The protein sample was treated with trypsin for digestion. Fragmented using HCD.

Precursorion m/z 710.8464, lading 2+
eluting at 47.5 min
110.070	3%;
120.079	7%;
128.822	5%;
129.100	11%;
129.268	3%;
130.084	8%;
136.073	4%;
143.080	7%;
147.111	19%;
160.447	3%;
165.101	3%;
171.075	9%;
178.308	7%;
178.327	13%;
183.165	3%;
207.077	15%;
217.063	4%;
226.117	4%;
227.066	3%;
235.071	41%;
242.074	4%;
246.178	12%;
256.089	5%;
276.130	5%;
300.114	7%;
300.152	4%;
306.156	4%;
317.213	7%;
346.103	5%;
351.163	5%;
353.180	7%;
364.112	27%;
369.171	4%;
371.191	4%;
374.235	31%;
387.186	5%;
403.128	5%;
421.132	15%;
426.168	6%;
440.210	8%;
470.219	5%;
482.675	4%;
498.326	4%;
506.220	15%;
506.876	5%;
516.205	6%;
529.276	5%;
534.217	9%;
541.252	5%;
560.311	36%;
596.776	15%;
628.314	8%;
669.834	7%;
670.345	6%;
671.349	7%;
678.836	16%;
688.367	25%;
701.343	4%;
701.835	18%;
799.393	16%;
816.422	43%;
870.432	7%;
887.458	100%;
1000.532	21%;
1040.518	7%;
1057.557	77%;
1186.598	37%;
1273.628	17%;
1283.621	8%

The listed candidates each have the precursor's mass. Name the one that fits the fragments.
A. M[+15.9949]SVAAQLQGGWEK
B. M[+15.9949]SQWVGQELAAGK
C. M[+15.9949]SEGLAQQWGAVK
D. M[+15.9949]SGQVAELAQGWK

Best fit: C
Totals of matched b and y ions: 3 for A, 3 for B, 13 for C and 3 for D.

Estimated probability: 0.99
Annotated peaks: 129.100: y1-H2O, 130.084: y1-NH3, 147.111: y1, 171.075: b2-CH4SO, 207.077: a2, 217.063: b2-H2O, 235.071: b2, 246.178: y2, 300.114: b3-CH4SO, 300.152: int(EGL), 317.213: y3, 346.103: b3-H2O, 364.112: b3, 374.235: y4, 421.132: b4, 470.219: b5-CH4SO, 506.220: a5, 516.205: b5-H2O, 534.217: b5, 541.252: b6-CH4SO, 560.311: y5, 628.314: y12-H2O++, 678.836: parent-CH4SO++, 688.367: y6, 701.835: parent-H2O++, 799.393: y7-NH3, 816.422: y7, 870.432: y8-NH3, 887.458: y8, 1057.557: y10, 1186.598: y11, 1273.628: y12